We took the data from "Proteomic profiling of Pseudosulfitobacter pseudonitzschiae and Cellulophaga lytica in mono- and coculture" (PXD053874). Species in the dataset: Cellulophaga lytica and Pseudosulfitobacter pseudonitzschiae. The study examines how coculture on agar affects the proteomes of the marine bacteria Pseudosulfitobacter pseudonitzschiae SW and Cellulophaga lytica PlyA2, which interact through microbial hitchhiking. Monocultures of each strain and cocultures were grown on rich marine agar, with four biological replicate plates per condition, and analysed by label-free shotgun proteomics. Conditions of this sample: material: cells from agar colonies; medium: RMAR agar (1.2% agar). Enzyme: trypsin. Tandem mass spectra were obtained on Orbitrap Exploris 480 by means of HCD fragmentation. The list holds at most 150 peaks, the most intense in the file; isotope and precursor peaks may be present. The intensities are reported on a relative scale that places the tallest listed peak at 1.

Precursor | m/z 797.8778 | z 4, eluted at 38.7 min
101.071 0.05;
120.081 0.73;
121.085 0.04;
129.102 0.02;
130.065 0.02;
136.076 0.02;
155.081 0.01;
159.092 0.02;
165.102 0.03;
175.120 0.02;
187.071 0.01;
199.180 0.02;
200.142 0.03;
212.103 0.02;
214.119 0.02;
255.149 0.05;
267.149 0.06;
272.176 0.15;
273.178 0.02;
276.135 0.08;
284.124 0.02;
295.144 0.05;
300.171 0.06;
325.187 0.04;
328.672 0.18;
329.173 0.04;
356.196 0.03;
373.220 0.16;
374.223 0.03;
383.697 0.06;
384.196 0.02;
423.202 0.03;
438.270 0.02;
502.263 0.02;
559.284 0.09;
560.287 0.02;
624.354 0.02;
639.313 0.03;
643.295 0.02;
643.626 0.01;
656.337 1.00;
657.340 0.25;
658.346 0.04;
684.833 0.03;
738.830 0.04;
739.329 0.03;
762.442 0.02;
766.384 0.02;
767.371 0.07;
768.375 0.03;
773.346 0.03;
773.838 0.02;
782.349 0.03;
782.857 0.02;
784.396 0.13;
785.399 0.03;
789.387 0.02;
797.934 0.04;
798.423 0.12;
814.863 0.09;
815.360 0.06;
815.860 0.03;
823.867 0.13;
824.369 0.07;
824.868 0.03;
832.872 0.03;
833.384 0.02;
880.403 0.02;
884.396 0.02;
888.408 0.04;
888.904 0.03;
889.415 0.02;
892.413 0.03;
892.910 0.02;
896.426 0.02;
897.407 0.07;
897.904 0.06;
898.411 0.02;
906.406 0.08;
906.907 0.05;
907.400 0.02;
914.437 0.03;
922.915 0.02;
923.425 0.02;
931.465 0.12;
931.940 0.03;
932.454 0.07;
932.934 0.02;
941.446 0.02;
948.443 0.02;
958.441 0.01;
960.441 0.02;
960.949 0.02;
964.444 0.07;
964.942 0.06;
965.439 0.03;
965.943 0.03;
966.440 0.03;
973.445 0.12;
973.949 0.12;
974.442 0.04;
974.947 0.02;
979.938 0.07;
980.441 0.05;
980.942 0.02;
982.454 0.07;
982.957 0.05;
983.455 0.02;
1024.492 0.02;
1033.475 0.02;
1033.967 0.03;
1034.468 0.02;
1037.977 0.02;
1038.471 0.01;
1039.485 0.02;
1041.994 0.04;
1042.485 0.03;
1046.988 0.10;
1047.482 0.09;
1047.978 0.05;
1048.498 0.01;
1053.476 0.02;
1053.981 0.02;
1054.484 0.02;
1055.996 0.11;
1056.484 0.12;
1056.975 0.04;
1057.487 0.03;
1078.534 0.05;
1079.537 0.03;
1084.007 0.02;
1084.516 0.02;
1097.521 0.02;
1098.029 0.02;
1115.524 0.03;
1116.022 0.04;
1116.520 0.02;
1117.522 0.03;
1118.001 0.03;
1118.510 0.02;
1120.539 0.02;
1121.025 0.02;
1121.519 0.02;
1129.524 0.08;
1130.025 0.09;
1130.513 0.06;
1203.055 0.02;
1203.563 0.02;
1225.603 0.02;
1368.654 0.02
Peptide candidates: {"WLPNILTDHHEM(ox)GTNSTFFFQPGEPTR": "very high"}
Mods: oxidation on M12; Molecular formula: C144H206N38O43S; Calculated mass: 3187.4822 Da; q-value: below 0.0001; Species: Cellulophaga lytica; Residues the ladder does not order: W1-L2, P3-I5, L6-N15, S16-T17, P25-T26
Assignments:
m/z 656.34: y6
m/z 120.08: imm(F)
m/z 657.34: y6 isotope
m/z 328.67: y6^2+
m/z 373.22: y3
m/z 272.18: a2
m/z 784.40: y7
m/z 973.95: b17-H2O^2+ isotope
m/z 931.47: y8
m/z 973.45: b17-H2O^2+
m/z 1056.00: b18^2+
m/z 1046.99: b18-H2O^2+
m/z 1047.48: b18-H2O^2+ isotope
m/z 1130.03: b19^2+ isotope
m/z 559.28: y5
m/z 1129.52: b19^2+
m/z 276.14: int. FQ
m/z 767.37: y7-NH3
m/z 982.45: b17^2+
m/z 267.15: int. FF-CO
m/z 383.70: y7-H2O^2+
m/z 300.17: b2
m/z 1078.53: y9
m/z 101.07: imm(Q)
m/z 982.96: b17^2+ isotope
m/z 295.14: int. FF
m/z 1047.98: b18-H2O^2+ 2nd isotope
m/z 888.41: b15^2+
m/z 329.17: y6^2+ isotope
m/z 974.44: b17-H2O^2+ 2nd isotope
m/z 121.09: imm(F) isotope
m/z 325.19: int. LPN
m/z 658.35: y6 2nd isotope
m/z 374.22: y3 isotope
m/z 888.90: b15^2+ isotope
m/z 785.40: y7 isotope
m/z 1079.54: y9 isotope
m/z 914.44: y8-NH3
m/z 423.20: int. FFQ
m/z 356.20: y3-NH3
m/z 639.31: y6-NH3
m/z 768.38: y7-NH3 isotope
m/z 212.10: int. PN
m/z 159.09: imm(W)
m/z 560.29: y5 isotope
m/z 284.12: int. PGE
m/z 175.12: y1
m/z 974.95: b17-H2O^2+ 3rd isotope
m/z 502.26: y4
m/z 624.35: b5
m/z 896.43: b23^3+
m/z 1203.06: b20^2+
m/z 273.18: a2 isotope
m/z 1203.56: b20^2+ isotope
m/z 766.38: y7-H2O
m/z 983.46: b17^2+ 2nd isotope
m/z 1225.60: y10
m/z 384.20: y7-H2O^2+ isotope
m/z 438.27: int. LPNI
m/z 155.08: int. PG
m/z 187.07: int. GE